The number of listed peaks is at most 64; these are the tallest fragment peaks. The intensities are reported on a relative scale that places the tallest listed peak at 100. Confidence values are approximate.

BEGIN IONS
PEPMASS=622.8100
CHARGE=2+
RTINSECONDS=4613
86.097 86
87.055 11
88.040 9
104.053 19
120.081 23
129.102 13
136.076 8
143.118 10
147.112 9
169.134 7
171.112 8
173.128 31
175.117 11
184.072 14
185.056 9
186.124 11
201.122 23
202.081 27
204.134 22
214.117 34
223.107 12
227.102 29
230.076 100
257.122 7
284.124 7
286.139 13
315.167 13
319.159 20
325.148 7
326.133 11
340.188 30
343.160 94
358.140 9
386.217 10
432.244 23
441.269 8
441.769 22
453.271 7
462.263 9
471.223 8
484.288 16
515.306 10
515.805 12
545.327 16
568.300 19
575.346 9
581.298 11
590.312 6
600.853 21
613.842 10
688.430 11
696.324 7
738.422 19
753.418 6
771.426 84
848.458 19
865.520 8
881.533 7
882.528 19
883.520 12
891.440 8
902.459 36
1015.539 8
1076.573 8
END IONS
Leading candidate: NDIMPEILDGK, near certain
Taxon: Saccharomyces cerevisiae | Observed mass: 1243.605 Da
Explained peaks:
y1: 147.112
y2: 204.134
y3: 319.159
y4: 432.244
y5: 545.327
y7: 771.426
y7++: 386.217
y8: 902.459
y9: 1015.539
b2: 230.076
b3: 343.160
y1-H2O: 129.102
y2-H2O: 186.124
y7-H2O: 753.418
b3-H2O: 325.148
b3-NH3: 326.133
a1: 87.055
a2: 202.081
a3: 315.167
internal-PE: 227.102
internal-LDG: 286.139
internal-PEI: 340.188
internal-MPE: 358.140
internal-PEIL: 453.271
internal-IMPE: 471.223
internal-PEILD: 568.300
imm. L/I: 86.097
imm. D: 88.040
imm. M: 104.053

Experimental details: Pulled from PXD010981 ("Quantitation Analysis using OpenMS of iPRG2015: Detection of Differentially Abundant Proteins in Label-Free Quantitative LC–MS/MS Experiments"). Derived from Saccharomyces cerevisiae. The protease here was trypsin. Setup: Q Exactive, HCD.